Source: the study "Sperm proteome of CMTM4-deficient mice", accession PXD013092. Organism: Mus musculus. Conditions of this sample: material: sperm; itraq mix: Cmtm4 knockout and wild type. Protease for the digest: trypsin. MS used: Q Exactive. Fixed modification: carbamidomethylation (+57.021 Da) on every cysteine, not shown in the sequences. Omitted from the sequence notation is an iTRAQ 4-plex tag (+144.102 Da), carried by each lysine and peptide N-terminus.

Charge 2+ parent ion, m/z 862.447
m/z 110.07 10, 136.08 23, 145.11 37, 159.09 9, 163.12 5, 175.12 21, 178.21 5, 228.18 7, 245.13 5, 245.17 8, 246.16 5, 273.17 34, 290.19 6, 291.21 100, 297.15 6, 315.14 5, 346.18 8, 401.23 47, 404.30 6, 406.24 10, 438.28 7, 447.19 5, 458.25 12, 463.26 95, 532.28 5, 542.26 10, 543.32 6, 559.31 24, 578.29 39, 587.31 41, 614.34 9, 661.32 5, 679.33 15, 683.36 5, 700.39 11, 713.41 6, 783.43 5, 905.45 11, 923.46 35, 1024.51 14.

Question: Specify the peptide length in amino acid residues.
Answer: A total of 12 residues.

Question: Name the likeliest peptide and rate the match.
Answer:
  QQWITPFTN(+0.98)GDK	firm

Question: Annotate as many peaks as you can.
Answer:
291.21	y1
406.24	y2
463.26	y3
578.29	y4
679.33	y5
923.46	y7
1024.51	y8
273.17	b1
401.23	b2
587.31	b3
700.39	b4
661.32	y5-18
905.45	y7-18
683.36	b4-17
783.43	b5-18
245.17	a1
559.31	a3
245.13	internal PF
315.14	internal QW
346.18	internal TPF
159.09	imm. W
145.11	cleaved tag